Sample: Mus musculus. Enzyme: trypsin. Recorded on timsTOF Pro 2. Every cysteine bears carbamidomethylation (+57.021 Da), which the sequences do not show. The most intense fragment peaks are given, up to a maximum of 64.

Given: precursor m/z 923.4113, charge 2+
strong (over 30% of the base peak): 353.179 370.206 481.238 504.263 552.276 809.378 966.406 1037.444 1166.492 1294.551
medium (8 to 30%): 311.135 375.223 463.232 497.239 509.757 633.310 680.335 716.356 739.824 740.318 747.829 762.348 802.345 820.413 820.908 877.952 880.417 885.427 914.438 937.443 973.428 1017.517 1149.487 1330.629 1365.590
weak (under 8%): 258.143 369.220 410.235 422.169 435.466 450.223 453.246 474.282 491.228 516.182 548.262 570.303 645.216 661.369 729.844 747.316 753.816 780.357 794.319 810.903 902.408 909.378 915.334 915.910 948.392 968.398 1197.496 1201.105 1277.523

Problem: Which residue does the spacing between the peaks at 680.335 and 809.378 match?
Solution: The match is glutamate (E): gap 129.043, residue mass 129.043.

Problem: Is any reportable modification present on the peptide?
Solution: Yes, cyclisation to pyroglutamate on the N-terminus and oxidation on M10.

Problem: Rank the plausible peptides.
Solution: (-17.03)-QLQQAQEAGM(+15.99)EEEVEK
Posterior probability: 0.99

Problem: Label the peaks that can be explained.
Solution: y3 = 375.223, y4 = 504.263, y5 = 633.310, y6 = 762.348, y7 = 909.378, y8 = 966.406, y9 = 1037.444, y10 = 1166.492, y11 = 1294.551, y12 = 1365.590, y13++ = 747.316, b3 = 353.179, b4 = 481.238, b5 = 552.276, b6 = 680.335, b7 = 809.378, b8 = 880.417, b9 = 937.443, y2-H2O = 258.143, y8-CH4SO = 902.408, y8-H2O = 948.392, y11-NH3 = 1277.523, y14-H2O++ = 802.345, b4-H2O = 463.232, a4 = 453.246, int. LQQ = 370.206

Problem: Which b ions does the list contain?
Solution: b3, b4, b5, b6, b7, b8 and b9.

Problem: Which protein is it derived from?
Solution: Flap endonuclease 1 (Fen1, P39749), residues 108 to 123.